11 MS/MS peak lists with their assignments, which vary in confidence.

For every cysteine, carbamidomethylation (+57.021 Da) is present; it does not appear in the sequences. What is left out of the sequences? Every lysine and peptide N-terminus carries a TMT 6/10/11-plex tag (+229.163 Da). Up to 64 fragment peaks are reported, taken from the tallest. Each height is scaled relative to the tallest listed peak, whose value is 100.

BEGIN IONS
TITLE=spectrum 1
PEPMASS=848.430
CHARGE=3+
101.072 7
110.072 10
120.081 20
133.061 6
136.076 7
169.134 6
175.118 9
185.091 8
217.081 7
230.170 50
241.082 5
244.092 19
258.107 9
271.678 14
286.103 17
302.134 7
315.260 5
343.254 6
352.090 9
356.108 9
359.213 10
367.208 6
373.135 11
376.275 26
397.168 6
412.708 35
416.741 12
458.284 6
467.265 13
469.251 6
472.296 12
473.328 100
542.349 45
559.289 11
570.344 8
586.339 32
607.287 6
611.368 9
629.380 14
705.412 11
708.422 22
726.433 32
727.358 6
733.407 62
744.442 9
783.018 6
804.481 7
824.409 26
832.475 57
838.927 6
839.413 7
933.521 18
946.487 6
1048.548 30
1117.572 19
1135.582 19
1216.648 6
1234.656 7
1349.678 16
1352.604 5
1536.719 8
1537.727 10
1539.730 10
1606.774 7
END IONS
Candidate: ELNFVTDSVDQELPSS(ph)PK (confidence 0.99)
Molecular formula: C103[13C]8H178N23[15N]2O40P
Matched intensity: 76%
Labelled peaks:
- immonium Q, 101.072
- immonium F, 120.081
- internal PS, 185.091
- internal TD, 217.081
- whole tag, 230.170
- internal DQ, 244.092
- internal QE, 258.107
- y3-H3PO4²⁺, 271.678
- internal DSV, 302.134
- internal PSS(ph), 352.090
- b1, 359.213
- internal DQE, 373.135
- y1, 376.275
- y5²⁺, 412.708
- y6²⁺, 469.251
- b2, 472.296
- y2, 473.328
- y3-H3PO4, 542.349
- b3, 586.339
- y4-H3PO4, 629.380
- a4, 705.412
- y5-H3PO4, 726.433
- y4, 727.358
- b4, 733.407
- a5, 804.481
- y5, 824.409
- b5, 832.475
- b6, 933.521
- b7, 1048.548
- b8-H2O, 1117.572
- b8, 1135.582
- b9-H2O, 1216.648
- b9, 1234.656
- b10, 1349.678
- b12, 1606.774

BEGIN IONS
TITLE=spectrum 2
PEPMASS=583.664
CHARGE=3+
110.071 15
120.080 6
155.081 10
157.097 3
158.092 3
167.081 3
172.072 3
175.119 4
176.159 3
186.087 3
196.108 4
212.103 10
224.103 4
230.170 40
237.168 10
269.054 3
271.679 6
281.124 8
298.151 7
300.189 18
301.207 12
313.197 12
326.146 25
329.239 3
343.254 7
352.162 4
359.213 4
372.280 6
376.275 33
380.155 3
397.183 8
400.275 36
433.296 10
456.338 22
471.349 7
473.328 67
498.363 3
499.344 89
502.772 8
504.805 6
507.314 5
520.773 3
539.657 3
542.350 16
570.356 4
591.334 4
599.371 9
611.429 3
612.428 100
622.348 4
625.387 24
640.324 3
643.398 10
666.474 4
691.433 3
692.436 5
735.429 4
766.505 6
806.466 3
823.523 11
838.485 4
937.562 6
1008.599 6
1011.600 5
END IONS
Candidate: AVVLPGGNATS(ph)PK (confidence 0.99)
Molecular formula: C69[13C]8H132N17[15N]2O24P
Matched intensity: 68%
Labelled peaks:
- internal PG, 155.081
- internal NA-CO, 158.092
- internal GN, 172.072
- internal NA, 186.087
- internal PGG, 212.103
- whole tag, 230.170
- y2²⁺, 237.168
- internal TS(ph), 269.054
- y3-H3PO4²⁺, 271.679
- b1, 301.207
- internal PGGN, 326.146
- a2, 372.280
- y1, 376.275
- internal PGGNA, 397.183
- b2, 400.275
- a3, 471.349
- y2, 473.328
- b3, 499.344
- y3-H3PO4, 542.350
- b4, 612.428
- y3, 640.324
- y4-H3PO4, 643.398
- b6, 766.505
- b7, 823.523
- b8, 937.562
- b9, 1008.599

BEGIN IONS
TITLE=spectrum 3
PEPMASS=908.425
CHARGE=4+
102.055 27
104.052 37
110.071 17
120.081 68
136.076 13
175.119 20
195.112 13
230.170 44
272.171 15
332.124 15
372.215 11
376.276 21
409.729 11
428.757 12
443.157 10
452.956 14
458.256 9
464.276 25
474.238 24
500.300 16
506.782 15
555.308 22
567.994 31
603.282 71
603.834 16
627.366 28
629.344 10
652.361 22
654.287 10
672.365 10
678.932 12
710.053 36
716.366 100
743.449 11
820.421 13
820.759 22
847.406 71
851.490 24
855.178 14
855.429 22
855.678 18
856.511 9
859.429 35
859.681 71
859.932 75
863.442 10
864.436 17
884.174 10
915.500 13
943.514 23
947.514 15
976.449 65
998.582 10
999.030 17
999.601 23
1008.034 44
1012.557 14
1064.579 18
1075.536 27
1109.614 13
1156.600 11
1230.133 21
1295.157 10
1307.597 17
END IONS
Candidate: EDELMEFS(ph)DLES(ph)DSEEKPCIKPR (confidence 0.95)
Molecular formula: C140[13C]12H245N32[15N]3O58P2S2
Matched intensity: 48%
Labelled peaks:
- immonium E, 102.055
- immonium M, 104.052
- immonium F, 120.081
- y1, 175.119
- whole tag, 230.170
- y2, 272.171
- y7³⁺, 452.956
- b2, 474.238
- y6²⁺, 500.300
- y10³⁺, 567.994
- b3, 603.282
- y7²⁺, 678.932
- b4, 716.366
- y8²⁺, 743.449
- b5, 847.406
- y10²⁺, 851.490
- y12-H3PO4²⁺, 943.514
- b6, 976.449
- y6, 999.601
- y13-H3PO4²⁺, 1008.034
- y14-H3PO4²⁺, 1064.579

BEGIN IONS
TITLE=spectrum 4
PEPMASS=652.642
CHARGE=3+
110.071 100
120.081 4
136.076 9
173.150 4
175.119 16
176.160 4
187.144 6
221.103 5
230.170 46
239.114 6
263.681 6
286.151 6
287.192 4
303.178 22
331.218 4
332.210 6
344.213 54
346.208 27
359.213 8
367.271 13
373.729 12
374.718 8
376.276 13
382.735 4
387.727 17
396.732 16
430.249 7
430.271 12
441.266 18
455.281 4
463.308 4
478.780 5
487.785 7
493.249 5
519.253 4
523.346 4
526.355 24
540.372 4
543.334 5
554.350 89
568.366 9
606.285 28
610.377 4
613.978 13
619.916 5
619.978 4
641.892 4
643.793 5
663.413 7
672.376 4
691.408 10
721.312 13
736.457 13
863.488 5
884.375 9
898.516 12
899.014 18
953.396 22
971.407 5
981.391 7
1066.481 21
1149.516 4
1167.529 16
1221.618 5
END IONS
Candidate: NPLHTLS(ph)YDSSEQR (confidence 0.85); else NPLHT(ph)LSYDSSEQR (confidence 0.10)
Molecular formula: C77[13C]4H128N22[15N]O31P
Matched intensity: 70%
Labelled peaks (first sequence):
- immonium H, 110.071
- immonium Y, 136.076
- y1, 175.119
- internal HT-H2O, 221.103
- whole tag, 230.170
- internal HT, 239.114
- y2-NH3, 286.151
- y2, 303.178
- b1, 344.213
- b4²⁺, 346.208
- b5-H2O²⁺, 387.727
- b5²⁺, 396.732
- b2, 441.266
- b7-H3PO4²⁺, 487.785
- y4, 519.253
- a3, 526.355
- b3, 554.350
- y5, 606.285
- precursor-H3PO4³⁺, 619.978
- a4, 663.413
- b4, 691.408
- y6, 721.312
- y7, 884.375
- y8-H3PO4, 953.396
- y9-H3PO4, 1066.481
- y10-H3PO4, 1167.529

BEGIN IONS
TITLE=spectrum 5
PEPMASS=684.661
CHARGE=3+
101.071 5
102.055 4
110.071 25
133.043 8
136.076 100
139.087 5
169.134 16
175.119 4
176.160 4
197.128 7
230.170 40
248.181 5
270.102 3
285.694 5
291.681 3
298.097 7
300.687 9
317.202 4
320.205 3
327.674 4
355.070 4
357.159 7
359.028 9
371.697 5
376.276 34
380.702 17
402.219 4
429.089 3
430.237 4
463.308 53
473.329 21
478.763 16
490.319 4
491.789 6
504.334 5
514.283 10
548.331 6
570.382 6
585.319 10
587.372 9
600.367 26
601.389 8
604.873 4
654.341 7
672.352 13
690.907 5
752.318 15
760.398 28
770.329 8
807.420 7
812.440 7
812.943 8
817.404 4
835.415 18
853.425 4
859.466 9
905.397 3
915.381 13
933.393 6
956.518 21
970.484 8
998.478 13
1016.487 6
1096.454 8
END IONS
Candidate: SQS(ph)ASYYPVCHSK (confidence 0.90); else S(ph)QSASYYPVCHSK (confidence 0.05)
Molecular formula: C81[13C]8H137N20[15N]2O29PS
Matched intensity: 76%
Labelled peaks (first sequence):
- immonium Q, 101.071
- immonium H, 110.071
- immonium C(cam), 133.043
- immonium Y, 136.076
- internal PV-CO, 169.134
- internal PV, 197.128
- whole tag, 230.170
- internal CH-CO, 270.102
- y3-H2O²⁺, 291.681
- internal CH, 298.097
- y3²⁺, 300.687
- b1, 317.202
- internal PVC, 357.159
- y4-H2O²⁺, 371.697
- y1, 376.276
- y4²⁺, 380.702
- y5²⁺, 430.237
- y2, 463.308
- y6²⁺, 478.763
- b3-H3PO4, 514.283
- b4-H3PO4, 585.319
- y3, 600.367
- b5-H3PO4, 672.352
- b5-H2O, 752.318
- y4, 760.398
- b5, 770.329
- b6-H3PO4, 835.415
- y5, 859.466
- a6, 905.397
- b6-H2O, 915.381
- b6, 933.393
- y6, 956.518
- b7-H3PO4, 998.478
- b7, 1096.454

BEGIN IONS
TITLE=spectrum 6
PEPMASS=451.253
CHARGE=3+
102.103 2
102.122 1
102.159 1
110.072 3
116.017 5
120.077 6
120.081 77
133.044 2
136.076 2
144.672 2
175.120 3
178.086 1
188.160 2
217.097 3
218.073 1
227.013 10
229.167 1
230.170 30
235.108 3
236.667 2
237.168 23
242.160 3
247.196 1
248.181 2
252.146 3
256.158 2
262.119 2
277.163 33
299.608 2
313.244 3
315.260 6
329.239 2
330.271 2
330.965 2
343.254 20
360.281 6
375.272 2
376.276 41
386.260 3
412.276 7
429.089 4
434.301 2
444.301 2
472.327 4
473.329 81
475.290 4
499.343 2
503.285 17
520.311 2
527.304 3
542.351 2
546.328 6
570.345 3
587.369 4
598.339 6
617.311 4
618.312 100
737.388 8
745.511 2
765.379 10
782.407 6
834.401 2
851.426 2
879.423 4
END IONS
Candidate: LCDFNPK (confidence 0.99)
Molecular formula: C55[13C]8H100N12[15N]2O16S
Matched intensity: 72%
Labelled peaks:
- immonium F, 120.081
- immonium C(cam), 133.044
- whole tag, 230.170
- y2²⁺, 237.168
- internal FN, 262.119
- a1, 315.260
- b1, 343.254
- y1, 376.276
- y2, 473.329
- a2, 475.290
- b2, 503.285
- y3-NH3, 570.345
- y3, 587.369
- b3, 618.312
- a4, 737.388
- b4, 765.379
- a5, 851.426
- b5, 879.423

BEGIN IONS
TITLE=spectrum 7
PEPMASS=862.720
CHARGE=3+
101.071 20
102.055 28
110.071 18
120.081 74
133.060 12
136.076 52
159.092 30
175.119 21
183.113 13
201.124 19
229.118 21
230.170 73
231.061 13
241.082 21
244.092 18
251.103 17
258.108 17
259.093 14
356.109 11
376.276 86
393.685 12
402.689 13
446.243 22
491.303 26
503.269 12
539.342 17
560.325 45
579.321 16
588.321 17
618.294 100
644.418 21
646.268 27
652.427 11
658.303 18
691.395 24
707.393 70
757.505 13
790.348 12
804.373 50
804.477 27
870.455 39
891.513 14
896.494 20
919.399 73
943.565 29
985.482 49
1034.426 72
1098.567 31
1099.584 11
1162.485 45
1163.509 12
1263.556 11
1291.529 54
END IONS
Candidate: TDGDWDDQEVLDYFS(ph)DK (confidence 0.99)
Molecular formula: C105[13C]8H163N22[15N]2O43P
Matched intensity: 73%
Labelled peaks:
- immonium Q, 101.071
- immonium E, 102.055
- immonium F, 120.081
- immonium Y, 136.076
- immonium W, 159.092
- internal EV-CO, 201.124
- internal EV, 229.118
- whole tag, 230.170
- internal DD, 231.061
- internal DQ, 244.092
- internal QE, 258.108
- y1, 376.276
- b2, 446.243
- y2, 491.303
- b3, 503.269
- y3-H3PO4, 560.325
- b4, 618.294
- y3, 658.303
- y4-H3PO4, 707.393
- b5, 804.373
- y5-H3PO4, 870.455
- b6, 919.399
- y6-H3PO4, 985.482
- b7, 1034.426
- y7-H3PO4, 1098.567
- b8, 1162.485
- b9, 1291.529

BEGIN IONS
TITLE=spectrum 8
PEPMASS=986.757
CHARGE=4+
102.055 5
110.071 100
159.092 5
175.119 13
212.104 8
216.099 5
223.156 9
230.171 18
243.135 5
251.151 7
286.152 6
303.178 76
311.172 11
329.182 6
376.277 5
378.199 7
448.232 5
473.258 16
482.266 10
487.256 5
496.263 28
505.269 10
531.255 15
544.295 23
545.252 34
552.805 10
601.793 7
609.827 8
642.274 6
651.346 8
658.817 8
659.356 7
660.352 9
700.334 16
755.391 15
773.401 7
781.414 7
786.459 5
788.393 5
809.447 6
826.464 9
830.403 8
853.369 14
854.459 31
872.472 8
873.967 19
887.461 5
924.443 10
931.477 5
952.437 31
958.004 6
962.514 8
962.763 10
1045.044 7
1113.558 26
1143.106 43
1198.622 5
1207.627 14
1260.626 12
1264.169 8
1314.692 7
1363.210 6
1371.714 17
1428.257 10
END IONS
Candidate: SSS(ph)APNVHINTIEPVNIDEKFPEVELQDQR (confidence 0.40); else SS(ph)SAPNVHINTIEPVNIDEKFPEVELQDQR (confidence 0.30); else S(ph)SSAPNVHINTIEPVNIDEKFPEVELQDQR (confidence 0.30)
Labelled peaks (first sequence):
- immonium E, 102.055
- immonium H, 110.071
- y1, 175.119
- internal PN, 212.104
- internal NT, 216.099
- internal HI-CO, 223.156
- whole tag, 230.171
- internal IE, 243.135
- internal HI, 251.151
- y2-NH3, 286.152
- y2, 303.178
- internal PNV, 311.172
- internal INT, 329.182
- internal PNVH, 448.232
- b3-H3PO4, 473.258
- b8-H3PO4²⁺, 496.263
- b4-H3PO4, 544.295
- b8²⁺, 545.252
- b9-H3PO4²⁺, 552.805
- b9²⁺, 601.793
- b10-H3PO4²⁺, 609.827
- b4, 642.274
- b10²⁺, 658.817
- b11-H3PO4²⁺, 660.352
- b11-H2O²⁺, 700.334
- b6-H3PO4, 755.391
- b13-H3PO4²⁺, 781.414
- y6, 788.393
- y11²⁺, 809.447
- b13²⁺, 830.403
- b6, 853.369
- b7-H3PO4, 854.459
- y12²⁺, 873.967
- y7, 887.461
- a7, 924.443
- y13²⁺, 931.477
- b7, 952.437
- y15²⁺, 1045.044
- y9, 1113.558
- y17²⁺, 1143.106
- y18-H2O²⁺, 1198.622
- y18²⁺, 1207.627
- y10, 1260.626
- y19²⁺, 1264.169
- y20²⁺, 1314.692
- y21-NH3²⁺, 1363.210
- y21²⁺, 1371.714
- y22²⁺, 1428.257

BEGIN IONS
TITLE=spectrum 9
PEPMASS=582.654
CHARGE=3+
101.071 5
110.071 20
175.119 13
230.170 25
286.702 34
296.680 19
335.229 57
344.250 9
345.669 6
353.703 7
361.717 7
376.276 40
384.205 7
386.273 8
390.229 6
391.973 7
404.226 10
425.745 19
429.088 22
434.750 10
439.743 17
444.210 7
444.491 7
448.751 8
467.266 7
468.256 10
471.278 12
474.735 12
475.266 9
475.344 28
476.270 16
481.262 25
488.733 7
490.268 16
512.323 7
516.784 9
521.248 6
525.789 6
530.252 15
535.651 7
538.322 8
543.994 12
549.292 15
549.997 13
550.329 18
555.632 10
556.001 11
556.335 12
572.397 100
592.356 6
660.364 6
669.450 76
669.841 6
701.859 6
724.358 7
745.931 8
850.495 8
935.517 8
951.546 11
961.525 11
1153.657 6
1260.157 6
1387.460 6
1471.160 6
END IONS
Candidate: RHS(ph)GTGATPPVK (confidence 0.99)
Molecular formula: C67[13C]8H127N20[15N]2O23P
Matched intensity: 56%
Labelled peaks:
- immonium H, 110.071
- whole tag, 230.170
- y3²⁺, 286.702
- b3-H3PO4²⁺, 296.680
- y4²⁺, 335.229
- b3²⁺, 345.669
- y1, 376.276
- b1, 386.273
- b6-H3PO4²⁺, 404.226
- b7-H3PO4²⁺, 439.743
- b6-H2O²⁺, 444.210
- y2, 475.344
- b7²⁺, 488.733
- b8-H3PO4²⁺, 490.268
- b8-H2O²⁺, 530.252
- precursor-H3PO4³⁺, 549.997
- precursor-H3PO4³⁺ M+1, 550.329
- y3, 572.397
- b3-H3PO4, 592.356
- y4, 669.450

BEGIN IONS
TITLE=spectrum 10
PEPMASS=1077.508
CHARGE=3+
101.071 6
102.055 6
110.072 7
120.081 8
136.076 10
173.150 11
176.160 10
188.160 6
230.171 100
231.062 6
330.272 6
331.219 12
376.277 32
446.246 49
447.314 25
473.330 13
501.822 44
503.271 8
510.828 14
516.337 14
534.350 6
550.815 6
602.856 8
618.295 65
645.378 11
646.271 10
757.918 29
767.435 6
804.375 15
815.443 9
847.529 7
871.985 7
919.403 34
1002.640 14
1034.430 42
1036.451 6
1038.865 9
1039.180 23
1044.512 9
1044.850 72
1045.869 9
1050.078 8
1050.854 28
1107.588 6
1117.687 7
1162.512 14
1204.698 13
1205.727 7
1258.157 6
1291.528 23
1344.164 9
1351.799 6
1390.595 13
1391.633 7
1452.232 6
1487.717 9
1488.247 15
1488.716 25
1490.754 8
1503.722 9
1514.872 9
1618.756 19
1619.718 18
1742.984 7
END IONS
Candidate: TDGDWDDQEVLDYFSDKES(ph)AK (confidence 0.99)
Molecular formula: C130[13C]12H212N28[15N]3O52P
Matched intensity: 63%
Labelled peaks:
- immonium Q, 101.071
- immonium E, 102.055
- immonium F, 120.081
- immonium Y, 136.076
- whole tag, 230.171
- internal DD, 231.062
- b1, 331.219
- y1, 376.277
- b2, 446.246
- y2, 447.314
- y5-H3PO4²⁺, 501.822
- b3, 503.271
- y3-H3PO4, 516.337
- y5²⁺, 550.815
- y7-H3PO4²⁺, 602.856
- b4, 618.295
- y4-H3PO4, 645.378
- y9-H3PO4²⁺, 757.918
- b5, 804.375
- b6, 919.403
- y5-H3PO4, 1002.640
- b7, 1034.430
- precursor-H3PO4³⁺, 1044.850
- y7-H3PO4, 1204.698
- b9, 1291.528
- b10, 1390.595

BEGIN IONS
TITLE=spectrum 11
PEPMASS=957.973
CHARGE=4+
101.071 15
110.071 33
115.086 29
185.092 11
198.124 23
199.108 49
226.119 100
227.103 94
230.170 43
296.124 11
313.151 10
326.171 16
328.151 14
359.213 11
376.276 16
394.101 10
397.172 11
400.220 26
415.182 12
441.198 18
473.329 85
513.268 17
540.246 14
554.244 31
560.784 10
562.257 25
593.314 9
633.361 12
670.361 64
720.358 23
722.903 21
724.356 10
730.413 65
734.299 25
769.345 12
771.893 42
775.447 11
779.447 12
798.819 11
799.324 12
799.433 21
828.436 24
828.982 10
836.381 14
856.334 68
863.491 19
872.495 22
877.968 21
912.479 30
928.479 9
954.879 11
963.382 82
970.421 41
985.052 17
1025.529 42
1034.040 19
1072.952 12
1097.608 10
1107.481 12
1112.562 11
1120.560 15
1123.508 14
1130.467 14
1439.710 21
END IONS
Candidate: ELES(ph)PRVPPLDLVSPQPQPETSPES(ph)PCPK (confidence 0.99)
Molecular formula: C156[13C]8H266N38[15N]2O58P2S
Matched intensity: 69%
Labelled peaks:
- immonium Q, 101.071
- internal SP, 185.092
- internal PQ-CO, 198.124
- internal PE-CO, 199.108
- internal PQ, 226.119
- internal PE, 227.103
- whole tag, 230.170
- internal SPQ, 313.151
- internal PLD, 326.171
- internal PET, 328.151
- b1, 359.213
- y1, 376.276
- internal ES(ph)P, 394.101
- y5-H3PO4²⁺, 400.220
- internal PETS, 415.182
- y2, 473.329
- y7-H3PO4²⁺, 513.268
- b7²⁺, 560.784
- y7²⁺, 562.257
- y3, 633.361
- b4-H3PO4, 670.361
- y11-H3PO4²⁺, 720.358
- b11-H3PO4²⁺, 722.903
- y4, 730.413
- y11²⁺, 769.345
- b11²⁺, 771.893
- b12-H3PO4²⁺, 779.447
- y5-H3PO4, 799.433
- b12²⁺, 828.436
- b13-H3PO4²⁺, 828.982
- b14-H3PO4²⁺, 872.495
- b13²⁺, 877.968
- b14-H2O²⁺, 912.479
- y6-H3PO4, 928.479
- b16-H3PO4²⁺, 985.052
- y7-H3PO4, 1025.529
- b16²⁺, 1034.040
- b18-H3PO4²⁺, 1097.608
- y8-H3PO4, 1112.562
- b7, 1120.560
- y7, 1123.508
- y11-H3PO4, 1439.710

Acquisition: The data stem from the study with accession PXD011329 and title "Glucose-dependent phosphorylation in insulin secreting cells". The specimen is from Rattus norvegicus. Digest: trypsin. Mass spectrometer: LTQ Orbitrap Elite.